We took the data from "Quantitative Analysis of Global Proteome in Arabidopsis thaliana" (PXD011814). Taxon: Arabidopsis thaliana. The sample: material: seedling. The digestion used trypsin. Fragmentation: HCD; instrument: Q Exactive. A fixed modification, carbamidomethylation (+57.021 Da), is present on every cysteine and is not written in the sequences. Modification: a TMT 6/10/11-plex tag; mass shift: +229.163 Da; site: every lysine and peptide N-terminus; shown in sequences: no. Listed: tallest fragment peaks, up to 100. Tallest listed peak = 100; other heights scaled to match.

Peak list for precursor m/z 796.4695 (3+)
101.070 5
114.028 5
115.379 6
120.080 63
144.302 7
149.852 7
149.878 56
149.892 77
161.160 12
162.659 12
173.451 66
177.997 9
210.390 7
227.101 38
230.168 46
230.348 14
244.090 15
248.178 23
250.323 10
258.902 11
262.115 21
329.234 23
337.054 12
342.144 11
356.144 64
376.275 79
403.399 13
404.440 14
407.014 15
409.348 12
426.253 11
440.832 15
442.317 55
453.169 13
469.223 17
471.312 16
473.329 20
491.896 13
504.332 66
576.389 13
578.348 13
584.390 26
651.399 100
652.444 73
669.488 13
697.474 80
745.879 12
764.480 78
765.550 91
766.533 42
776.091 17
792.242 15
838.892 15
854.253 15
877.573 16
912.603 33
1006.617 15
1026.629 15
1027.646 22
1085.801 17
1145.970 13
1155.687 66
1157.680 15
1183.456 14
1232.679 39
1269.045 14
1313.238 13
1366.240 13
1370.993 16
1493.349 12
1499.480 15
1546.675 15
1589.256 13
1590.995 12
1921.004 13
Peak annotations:
- 376.275: y1
- 504.332: y2
- 651.399: y3
- 764.480: y4
- 877.573: y5
- 1006.617: y6
- 1232.679: y8
- 329.234: b1
- 442.317: b2
- 652.444: b4
- 765.550: b5
- 912.603: b6
- 1026.629: b7
- 1155.687: b8
- 356.144: EPE internal
- 469.223: PEEI internal
- 101.070: imm Q
- 120.080: imm F
- 230.168: whole tag
Call: VIPLIFNEPEEILFQK (99%)
Chemical formula: C109[13C]8H185N21[15N]2O29 | Calculated mass: 2386.3918 Da | Share of listed intensity explained: 48%